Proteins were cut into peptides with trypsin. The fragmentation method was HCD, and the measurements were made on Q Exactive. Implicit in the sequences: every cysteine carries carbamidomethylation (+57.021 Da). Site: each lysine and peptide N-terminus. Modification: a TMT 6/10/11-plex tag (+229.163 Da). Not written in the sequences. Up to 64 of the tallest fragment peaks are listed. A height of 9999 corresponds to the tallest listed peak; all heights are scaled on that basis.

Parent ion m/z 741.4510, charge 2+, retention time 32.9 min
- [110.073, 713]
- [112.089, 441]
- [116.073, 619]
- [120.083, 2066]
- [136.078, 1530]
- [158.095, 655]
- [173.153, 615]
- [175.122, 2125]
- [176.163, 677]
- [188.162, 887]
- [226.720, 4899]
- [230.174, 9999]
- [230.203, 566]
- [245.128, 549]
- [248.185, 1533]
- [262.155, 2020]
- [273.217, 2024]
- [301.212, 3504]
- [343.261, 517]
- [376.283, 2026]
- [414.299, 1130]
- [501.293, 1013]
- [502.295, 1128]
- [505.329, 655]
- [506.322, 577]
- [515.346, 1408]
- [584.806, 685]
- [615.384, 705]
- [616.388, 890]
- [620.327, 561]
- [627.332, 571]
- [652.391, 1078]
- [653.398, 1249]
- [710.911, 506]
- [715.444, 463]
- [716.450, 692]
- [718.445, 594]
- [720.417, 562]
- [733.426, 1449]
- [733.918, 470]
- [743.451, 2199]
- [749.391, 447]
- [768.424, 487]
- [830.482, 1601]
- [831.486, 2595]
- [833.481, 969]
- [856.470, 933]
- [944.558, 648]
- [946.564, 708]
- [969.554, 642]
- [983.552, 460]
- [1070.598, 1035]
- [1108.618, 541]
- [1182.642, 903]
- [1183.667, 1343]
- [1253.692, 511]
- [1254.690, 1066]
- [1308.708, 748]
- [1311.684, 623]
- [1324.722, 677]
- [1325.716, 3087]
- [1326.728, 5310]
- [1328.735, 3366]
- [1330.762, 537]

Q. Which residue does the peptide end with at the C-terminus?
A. Lysine, symbol K.

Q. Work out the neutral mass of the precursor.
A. 1480.887 Da = 2 × (m/z − 1.00728).

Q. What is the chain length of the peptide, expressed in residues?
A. 9 residues.

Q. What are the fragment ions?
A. Imm-F (120.083), cleaved tag (230.174), a1 (273.217), b1 (301.212), y1 (376.283), b2 (414.299), y2 (505.329), b3 (515.346), y3 (652.391), b5 (715.444), y4-H2O (749.391), b6 (830.482)

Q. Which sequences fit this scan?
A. {"ALTLSDFEK": "99%"}

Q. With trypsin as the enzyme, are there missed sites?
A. Missed sites: 0.

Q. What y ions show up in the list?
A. y1, y2 and y3.

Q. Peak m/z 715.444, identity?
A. You are looking at b5 at m/z 715.444, which corresponds to the first 5 residues (ALTLS), charge 1+.

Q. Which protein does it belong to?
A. Acclimation of photosynthesis to environment (APE1, A0A219HZL6), residues 235 to 243; the same sequence is also encoded elsewhere (other genes: 6).